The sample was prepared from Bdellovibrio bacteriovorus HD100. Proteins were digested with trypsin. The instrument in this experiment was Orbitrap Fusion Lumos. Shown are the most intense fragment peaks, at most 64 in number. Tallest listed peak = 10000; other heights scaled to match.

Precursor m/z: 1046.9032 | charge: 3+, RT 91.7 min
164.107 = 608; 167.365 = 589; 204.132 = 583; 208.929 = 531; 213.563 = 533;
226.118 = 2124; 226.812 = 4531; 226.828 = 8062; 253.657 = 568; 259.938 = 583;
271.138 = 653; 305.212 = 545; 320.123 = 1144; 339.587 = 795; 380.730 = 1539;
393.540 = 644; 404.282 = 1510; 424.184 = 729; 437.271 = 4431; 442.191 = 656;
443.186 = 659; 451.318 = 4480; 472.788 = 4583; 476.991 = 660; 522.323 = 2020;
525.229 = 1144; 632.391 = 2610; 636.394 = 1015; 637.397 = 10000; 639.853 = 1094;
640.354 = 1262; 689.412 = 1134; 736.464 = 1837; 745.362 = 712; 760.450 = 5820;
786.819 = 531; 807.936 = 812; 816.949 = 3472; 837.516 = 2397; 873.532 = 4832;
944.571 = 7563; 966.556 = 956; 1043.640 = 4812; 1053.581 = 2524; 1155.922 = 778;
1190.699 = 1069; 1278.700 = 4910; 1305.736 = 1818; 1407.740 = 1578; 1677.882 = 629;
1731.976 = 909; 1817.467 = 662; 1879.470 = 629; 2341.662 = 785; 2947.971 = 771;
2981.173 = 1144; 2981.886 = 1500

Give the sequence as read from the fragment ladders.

A neutral mass of 3137.688 Da follows from the precursor at m/z 1046.9032 with charge 3+.

Beginning at water plus a proton (19.018), read the y ions from the C-terminus:
y1 451.318: +432.300 = K(+304.21)
y2 637.397: +186.079 = W
y3 736.464: +99.067 = V
y4 837.516: +101.052 = T
y5 966.556: +129.040 = E
y6 1053.581: +87.025 = S
y8 1278.700: +225.119 = maybe P + Q; order not shown
y9 1407.740: +129.040 = E
y ion 1677.882: +270.142 = maybe N + R; order not shown
Delta mass, final y ion to intact peptide (MH+): 1460.81 = a stretch of undetermined residues

Starting from a proton (1.007), the b series reads from the N-terminus:
b1 404.282: +403.275 = V with the terminal +304.21
b3 632.391: +228.109 = maybe D + L/I, or E + V, or M + P; order not shown
b4 689.412: +57.021 = G
b5 760.450: +71.038 = A
b6 873.532: +113.082 = L/I
b7 944.571: +71.039 = A
b8 1043.640: +99.069 = V
b9 1190.699: +147.059 = F
b10 1305.736: +115.037 = D

Between the cleavages of b 1305.736 and y 1677.882, by the precursor mass: 156.08 = maybe R, or G + V; order not shown

These steps get as far as (+304.21)-V<228.109>GALAVFD<156.08><270.142>E<225.119>SETVWK(+304.21), leaving the gaps open. Read L as L or I.

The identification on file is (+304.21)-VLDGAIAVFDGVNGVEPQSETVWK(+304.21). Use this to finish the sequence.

228.109: LD, 228.111 by calculation
156.08: GV, 156.090 by calculation
270.142: NGV, 270.133 by calculation
225.119: PQ, 225.111 by calculation
Total: 3137.689 Da calculated, 3137.688 Da from the precursor.

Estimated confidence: secure
Labelled peaks: 637.397 y2, 944.571 b7, 760.450 b5, 1278.700 y8, 873.532 b6, 1043.640 b8, 451.318 y1, 632.391 b3, 1053.581 y6, 837.516 y4, 226.118 internal PQ, 736.464 y3, 1305.736 b10, 1407.740 y9, 404.282 b1, 640.354 y8(2+) 13C, 320.123 internal FDG, 689.412 b4, 639.853 y8(2+), 1190.699 b9, 966.556 y5, 442.191 internal EPQS, 271.138 internal GVN, 1677.882 y12, 305.212 cleaved tag